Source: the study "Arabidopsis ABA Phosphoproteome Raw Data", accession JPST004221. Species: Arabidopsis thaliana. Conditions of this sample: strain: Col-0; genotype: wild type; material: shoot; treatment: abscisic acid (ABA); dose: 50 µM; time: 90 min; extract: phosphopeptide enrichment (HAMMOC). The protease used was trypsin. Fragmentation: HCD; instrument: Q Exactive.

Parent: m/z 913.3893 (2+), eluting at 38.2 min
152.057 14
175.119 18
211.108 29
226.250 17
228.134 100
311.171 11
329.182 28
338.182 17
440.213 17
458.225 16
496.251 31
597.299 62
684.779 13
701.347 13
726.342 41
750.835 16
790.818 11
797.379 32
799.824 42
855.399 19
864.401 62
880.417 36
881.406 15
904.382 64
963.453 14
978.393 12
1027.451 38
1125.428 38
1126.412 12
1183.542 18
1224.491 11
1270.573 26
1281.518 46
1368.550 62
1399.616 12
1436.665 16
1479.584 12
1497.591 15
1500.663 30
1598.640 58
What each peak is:
175.12 → y_1
338.18 → y_2
496.25 → y_4
597.30 → y_5
726.34 → y_6
797.38 → y_7
978.39 → y_8
1125.43 → y_9
1224.49 → y_10
1281.52 → y_11
1368.55 → y_12
684.78 → y_12 2+
1497.59 → y_13
1598.64 → y_14
799.82 → y_14 2+
228.13 → b_2
329.18 → b_3
458.23 → b_4
701.35 → b_7
880.42 → y_8-H3PO4
1027.45 → y_9-H3PO4
1183.54 → y_11-H3PO4
1270.57 → y_12-H3PO4
1399.62 → y_13-H3PO4
1479.58 → y_13-H2O
1500.66 → y_14-H3PO4
750.84 → y_14-H3PO4 2+
790.82 → y_14-H2O 2+
211.11 → b_2-NH3
311.17 → b_3-H2O
440.21 → b_4-H2O
864.40 → p-H3PO4 2+
904.38 → p-H2O 2+
Shortlist:
1. VQTESGVM(ox)T(ph)AETGTYR - 99%
Calculated mass: 1824.7601 Da; Precursor error: +2.2 ppm; Share of listed intensity explained: 91%; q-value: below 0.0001; Residues whose order the peaks leave open: V1-Q2, G13-T14